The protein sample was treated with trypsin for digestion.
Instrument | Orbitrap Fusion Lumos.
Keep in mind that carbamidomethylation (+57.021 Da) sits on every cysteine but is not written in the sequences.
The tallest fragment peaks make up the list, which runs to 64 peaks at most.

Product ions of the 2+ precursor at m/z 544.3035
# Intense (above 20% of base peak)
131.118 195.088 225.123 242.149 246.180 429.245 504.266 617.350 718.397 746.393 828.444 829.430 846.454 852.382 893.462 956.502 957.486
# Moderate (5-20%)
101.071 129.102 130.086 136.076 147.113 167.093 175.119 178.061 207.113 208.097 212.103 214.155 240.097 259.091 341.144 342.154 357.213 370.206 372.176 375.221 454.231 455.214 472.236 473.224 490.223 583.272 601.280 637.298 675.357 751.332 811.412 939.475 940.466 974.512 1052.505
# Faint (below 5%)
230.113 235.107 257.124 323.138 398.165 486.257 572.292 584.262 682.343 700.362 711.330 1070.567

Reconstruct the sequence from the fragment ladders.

With a charge of 2+, the precursor at m/z 544.3035 amounts to 1086.592 Da as a neutral molecule.

y ladder from the C-terminus, baseline water + proton = 19.018:
y1 147.113: +128.095 = K
y2 246.180: +99.067 = V
y3 375.221: +129.041 = E
y4 504.266: +129.045 = E
y5 617.350: +113.084 = L/I
y6 718.397: +101.047 = T
y7 846.454: +128.057 = Q
y8 974.512: +128.058 = Q
Between the last y ion and the whole peptide (MH+): 113.09 = L/I

b ladder, starting at 1.007 for a proton, read from the N-terminus:
b2 242.149: +241.142 = tentatively L/I + Q, order unknown
b3 370.206: +128.057 = Q

Peptide matched to the spectrum: LQQTLEEVK, computed mass 1086.592 Da. The steps do not tell L from I, so the letters chosen there are not shown by the ladders.

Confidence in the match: very high, 99%
Fragment annotation: 101.071 is Q immonium, 129.102 is y1-H2O+, 130.086 is y1-NH3+, 147.113 is y1+, 212.103 is internal QT-H2O, 214.155 is a2+, 225.123 is b2-NH3+, 230.113 is internal QT, 242.149 is b2+, 246.180 is y2+, 257.124 is internal QQ, 259.091 is internal EE, 357.213 is y3-H2O+, 370.206 is b3+, 372.176 is internal LEE, 375.221 is y3+, 454.231 is b4-NH3+, 472.236 is internal QTLE, 473.224 is internal TLEE, 486.257 is y4-H2O+, 504.266 is y4+, 617.350 is y5+, 718.397 is y6+, 828.444 is y7-H2O+, 829.430 is y7-NH3+, 846.454 is y7+, 956.502 is y8-H2O+, 957.486 is y8-NH3+, 974.512 is y8+